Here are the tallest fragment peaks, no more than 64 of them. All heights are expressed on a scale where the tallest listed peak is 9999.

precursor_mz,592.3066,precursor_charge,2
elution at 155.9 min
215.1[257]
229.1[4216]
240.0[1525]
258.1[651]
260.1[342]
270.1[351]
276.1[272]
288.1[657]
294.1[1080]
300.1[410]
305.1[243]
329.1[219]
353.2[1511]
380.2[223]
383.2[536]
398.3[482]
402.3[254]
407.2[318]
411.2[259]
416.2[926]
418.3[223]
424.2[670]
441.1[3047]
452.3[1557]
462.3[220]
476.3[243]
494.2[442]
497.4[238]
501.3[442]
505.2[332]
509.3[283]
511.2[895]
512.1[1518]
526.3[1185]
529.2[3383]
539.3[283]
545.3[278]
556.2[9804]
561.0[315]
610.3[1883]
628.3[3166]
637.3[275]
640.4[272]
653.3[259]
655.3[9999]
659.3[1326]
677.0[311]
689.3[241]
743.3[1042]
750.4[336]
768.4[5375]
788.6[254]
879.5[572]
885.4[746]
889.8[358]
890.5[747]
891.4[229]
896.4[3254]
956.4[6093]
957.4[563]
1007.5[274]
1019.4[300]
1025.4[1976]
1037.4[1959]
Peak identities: 294.1 -> y2 +FK, 441.1 -> y3 +F, 556.2 -> y4 +D, 655.3 -> y5 +V, 768.4 -> y6 +L, 896.4 -> y7 +Q, 1025.4 -> y8 +E, 288.1 -> b3 +SAE, 416.2 -> b4 +Q, 529.2 -> b5 +L, 628.3 -> b6 +V, 743.3 -> b7 +D, 1037.4 -> b9 +FF, 276.1 -> y2-H2O, 424.2 -> y3-NH3, 637.3 -> y5-H2O, 750.4 -> y6-H2O, 1007.5 -> y8-H2O, 270.1 -> b3-H2O, 511.2 -> b5-H2O, 512.1 -> b5-NH3, 610.3 -> b6-H2O, 1019.4 -> b9-H2O, 260.1 -> a3
Possible sequences:
1. SAEQLVDFFK (0.99)
Elemental formula: C55H82N12O17; Monoisotopic mass: 1182.5921 Da; Measured neutral mass: 1182.599 Da; Order not shown by the fragments: S1-A2

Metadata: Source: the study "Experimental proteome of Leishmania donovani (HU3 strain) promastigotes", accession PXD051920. Biological source: Leishmania donovani. Recorded for this sample: strain: HU3; material: promastigote cells; time: mid-logarithmic growth phase; medium: RPMI with 10% fetal bovine serum and hemin. Enzyme used for proteolysis: trypsin. Run on LTQ Orbitrap Velos. Low-resolution MS/MS; allow 0.5 m/z on fragment masses.